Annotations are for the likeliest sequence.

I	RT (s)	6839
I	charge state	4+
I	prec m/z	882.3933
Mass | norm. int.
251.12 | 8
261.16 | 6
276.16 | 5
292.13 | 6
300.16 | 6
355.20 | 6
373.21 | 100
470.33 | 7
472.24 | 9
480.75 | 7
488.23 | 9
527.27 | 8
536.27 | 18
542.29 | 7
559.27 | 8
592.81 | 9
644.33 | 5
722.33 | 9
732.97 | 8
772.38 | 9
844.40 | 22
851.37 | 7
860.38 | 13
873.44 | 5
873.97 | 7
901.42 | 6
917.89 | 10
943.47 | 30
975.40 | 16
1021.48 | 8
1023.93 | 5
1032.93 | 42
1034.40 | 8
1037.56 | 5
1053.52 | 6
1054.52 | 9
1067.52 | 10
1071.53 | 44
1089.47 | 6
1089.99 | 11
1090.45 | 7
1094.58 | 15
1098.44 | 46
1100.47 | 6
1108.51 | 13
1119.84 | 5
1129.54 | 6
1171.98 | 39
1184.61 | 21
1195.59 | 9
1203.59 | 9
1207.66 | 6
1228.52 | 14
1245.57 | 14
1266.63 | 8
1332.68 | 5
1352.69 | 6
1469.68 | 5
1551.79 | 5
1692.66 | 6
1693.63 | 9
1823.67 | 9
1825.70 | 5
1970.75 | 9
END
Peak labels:
276.16 → y_2
373.21 → y_3
488.23 → y_4
559.27 → y_5
722.33 → y_6
851.37 → y_7
1021.48 → y_9
1108.51 → y_10
1245.57 → y_11
1469.68 → y_13
860.38 → y_15++
917.89 → y_16++
975.40 → y_17++
1032.93 → y_18++
1098.44 → y_19++
1171.98 → y_20++
1228.52 → y_21++
300.16 → b_3
844.40 → b_8
943.47 → b_9
472.24 → b_9++
1071.53 → b_10
536.27 → b_10++
1184.61 → b_11
592.81 → b_11++
355.20 → y_3-H2O
1023.93 → y_18-H2O++
1053.52 → b_10-H2O
527.27 → b_10-H2O++
261.16 → internal LF
Peptide matches:
- GLETEKADVQLFMDDDSYSHHSGLEYADPEK	0.99
Monoisotopic mass: 3525.5518 Da | Intensity explained: 69% | Cleavages seen: 20 of 30 | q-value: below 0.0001 | From protein: Caveolin-2 (CAV2, P51636) | Protein positions: 2-32 | Protein's organism: Homo sapiens

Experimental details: The study covers Homo sapiens and Mus musculus. The peptides result from digestion with trypsin. Acquisition was done on Q Exactive.